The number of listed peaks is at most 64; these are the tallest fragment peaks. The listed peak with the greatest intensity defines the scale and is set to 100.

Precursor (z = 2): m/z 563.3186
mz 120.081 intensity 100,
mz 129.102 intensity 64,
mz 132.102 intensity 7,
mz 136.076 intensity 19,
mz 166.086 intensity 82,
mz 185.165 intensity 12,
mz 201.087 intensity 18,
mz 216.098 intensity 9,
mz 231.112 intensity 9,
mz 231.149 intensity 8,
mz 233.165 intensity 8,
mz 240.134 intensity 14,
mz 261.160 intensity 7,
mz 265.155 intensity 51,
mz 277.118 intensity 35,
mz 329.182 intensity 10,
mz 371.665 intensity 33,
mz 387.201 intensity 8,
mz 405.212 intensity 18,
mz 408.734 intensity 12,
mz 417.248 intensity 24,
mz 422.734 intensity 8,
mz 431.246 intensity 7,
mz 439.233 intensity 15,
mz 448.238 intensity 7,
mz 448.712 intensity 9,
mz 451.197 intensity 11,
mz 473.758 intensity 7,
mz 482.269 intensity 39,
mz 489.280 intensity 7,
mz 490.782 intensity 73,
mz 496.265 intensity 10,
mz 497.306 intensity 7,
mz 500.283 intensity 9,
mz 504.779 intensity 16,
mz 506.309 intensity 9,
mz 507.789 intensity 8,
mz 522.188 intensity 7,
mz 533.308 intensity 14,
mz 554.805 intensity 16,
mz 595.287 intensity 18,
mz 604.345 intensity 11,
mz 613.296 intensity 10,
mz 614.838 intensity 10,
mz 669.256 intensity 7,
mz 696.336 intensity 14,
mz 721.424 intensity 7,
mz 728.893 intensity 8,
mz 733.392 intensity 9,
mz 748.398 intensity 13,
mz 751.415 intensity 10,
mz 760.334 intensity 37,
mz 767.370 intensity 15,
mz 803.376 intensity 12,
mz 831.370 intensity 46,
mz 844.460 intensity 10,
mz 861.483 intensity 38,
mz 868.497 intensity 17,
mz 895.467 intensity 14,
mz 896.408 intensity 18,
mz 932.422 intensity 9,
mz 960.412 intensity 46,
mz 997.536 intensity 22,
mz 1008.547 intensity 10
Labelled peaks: immonium F = 120.081 | b2-H2O = 240.134 | y2 = 265.155 | internal SQL = 329.182 | b3-H2O = 387.201 | b3 = 405.212 | b7-NH3(2+) = 422.734 | b7(2+) = 431.246 | b8-NH3(2+) = 496.265 | b8(2+) = 504.779 | b4 = 533.308 | precursor-NH3(2+) = 554.805 | y6 = 721.424 | b6 = 748.398 | b7-NH3 = 844.460 | b7 = 861.483 | y7 = 868.497 | y8 = 997.536 | b8 = 1008.547
Top candidate: KEFKSQLFV
ID confidence: 99%
PTMs: none
Molecular formula: C54H84N12O14
Calculated mass: 1124.6230 Da
From protein: Nardilysin (NRDC, O43847)
Location: 849-857
Organism: Homo sapiens
Measured neutral mass: 1124.623 Da
Probably mixed in: KYFSSM[+15.9949]AEF [z=2] - y1 = 166.086 | b3 = 439.233 | b5 = 613.296 | b6 = 760.334 | b7 = 831.370 | b8 = 960.412

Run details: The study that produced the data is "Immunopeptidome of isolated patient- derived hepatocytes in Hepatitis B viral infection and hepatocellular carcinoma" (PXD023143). Species of origin: Homo sapiens. The peptides were measured without protease digestion. Data were collected with HCD fragmentation on Orbitrap Fusion Lumos.